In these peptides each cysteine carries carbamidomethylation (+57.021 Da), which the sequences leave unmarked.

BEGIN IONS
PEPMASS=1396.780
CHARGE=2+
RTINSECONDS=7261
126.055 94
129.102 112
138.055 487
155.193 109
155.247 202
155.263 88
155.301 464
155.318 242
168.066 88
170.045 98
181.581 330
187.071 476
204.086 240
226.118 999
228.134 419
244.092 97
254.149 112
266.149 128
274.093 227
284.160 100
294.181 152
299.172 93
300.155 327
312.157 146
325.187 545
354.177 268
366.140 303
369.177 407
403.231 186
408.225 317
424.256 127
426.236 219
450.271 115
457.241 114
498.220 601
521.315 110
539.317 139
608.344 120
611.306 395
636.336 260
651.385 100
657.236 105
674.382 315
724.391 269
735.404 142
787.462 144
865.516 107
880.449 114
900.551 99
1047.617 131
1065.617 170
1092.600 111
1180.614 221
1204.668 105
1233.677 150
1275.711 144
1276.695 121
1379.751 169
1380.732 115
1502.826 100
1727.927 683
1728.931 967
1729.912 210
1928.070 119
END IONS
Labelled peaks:
- 129.102: y(1)-H2O
- 226.118: internal-PGA
- 228.134: b(2)
- 244.092: internal-GGE
- 294.181: y(2)
- 299.172: internal-AQV
- 300.155: internal-GEL
- 325.187: internal-QVP
- 354.177: internal-PGAQ
- 424.256: b(4)
- 426.236: internal-PQVT
- 450.271: y(4)
- 539.317: internal-PQVTL
- 636.336: y(6)
- 651.385: b(6)
- 735.404: y(7)
- 865.516: b(8)
- 1047.617: b(10)-H2O
- 1065.617: b(10)
- 1204.668: y(12)
- 1233.677: y(25)²⁺
- 1275.711: y(13)
- 1502.826: y(15)
- 1727.927: y(18)
- 1728.931: y(18) iso1
- 1928.070: y(20)
Peptide call: VQVPQVTLSLPGAQVAGGELLVGEGVFK 90%
Modified residues: none | Chemical formula: C127H210N32O38 | Matched intensity: 45% | Backbone bonds with an ion: 13 of 27 | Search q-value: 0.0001 | From protein: Periaxin (PRX, Q9BXM0) | Protein positions: 1185-1212 | Observed mass: 2791.545 Da | Order not shown by the fragments: V1-Q2, Q5-V6, T7-L8, S9-L10, P11-A13, Q14-V15, G17-L21, G23-E24, G25-V26, F27-K28

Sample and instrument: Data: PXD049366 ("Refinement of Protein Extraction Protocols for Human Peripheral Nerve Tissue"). The sample is from Homo sapiens. Sample conditions: material: sural nerve tissue, fresh frozen; extract: RIPA buffer, Bullet Blender. The digestion used trypsin. Which instrument and fragmentation? Orbitrap Eclipse and HCD.